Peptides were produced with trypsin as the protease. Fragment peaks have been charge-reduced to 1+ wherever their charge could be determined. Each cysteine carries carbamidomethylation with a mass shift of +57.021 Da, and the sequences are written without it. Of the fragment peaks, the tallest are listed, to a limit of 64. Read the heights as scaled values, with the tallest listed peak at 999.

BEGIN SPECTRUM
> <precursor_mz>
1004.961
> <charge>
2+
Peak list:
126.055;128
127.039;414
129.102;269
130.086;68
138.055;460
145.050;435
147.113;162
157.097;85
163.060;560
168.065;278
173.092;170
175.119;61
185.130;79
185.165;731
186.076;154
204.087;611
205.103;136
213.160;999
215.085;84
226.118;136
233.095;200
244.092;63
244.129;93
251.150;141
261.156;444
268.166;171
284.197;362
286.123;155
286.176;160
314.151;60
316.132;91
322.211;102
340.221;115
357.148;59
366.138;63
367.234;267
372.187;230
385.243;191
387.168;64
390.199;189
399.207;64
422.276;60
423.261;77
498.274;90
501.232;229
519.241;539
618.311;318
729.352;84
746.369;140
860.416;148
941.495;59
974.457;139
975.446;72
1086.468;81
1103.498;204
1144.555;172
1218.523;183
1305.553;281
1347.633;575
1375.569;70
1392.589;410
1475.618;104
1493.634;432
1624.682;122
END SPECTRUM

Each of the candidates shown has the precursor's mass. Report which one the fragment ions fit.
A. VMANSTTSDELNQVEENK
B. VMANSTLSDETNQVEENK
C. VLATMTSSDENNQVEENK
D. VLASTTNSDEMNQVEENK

Answer: C

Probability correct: 99%
Interpreted peaks: {"129.10": "y(1)-H2O", "130.09": "y(1)-NH3", "147.11": "y(1)", "173.09": "int AT", "185.13": "int LA", "185.17": "a(2)", "213.16": "b(2)", "215.09": "int TM-H2O", "233.10": "int TM", "244.09": "int EN", "244.13": "y(2)-NH3", "261.16": "y(2)", "268.17": "int LAT-H2O", "284.20": "b(3)", "286.18": "int LAT", "367.23": "b(4)-H2O", "372.19": "y(3)-H2O", "385.24": "b(4)", "390.20": "y(3)", "498.27": "b(5)-H2O", "501.23": "y(4)-H2O", "519.24": "y(4)", "618.31": "y(5)", "746.37": "y(6)", "860.42": "y(7)", "974.46": "y(8)", "1086.47": "y(9)-NH3", "1103.50": "y(9)", "1218.52": "y(10)", "1305.55": "y(11)", "1375.57": "y(12)-NH3", "1392.59": "y(12)", "1475.62": "y(13)-H2O", "1493.63": "y(13)", "1624.68": "y(14)"}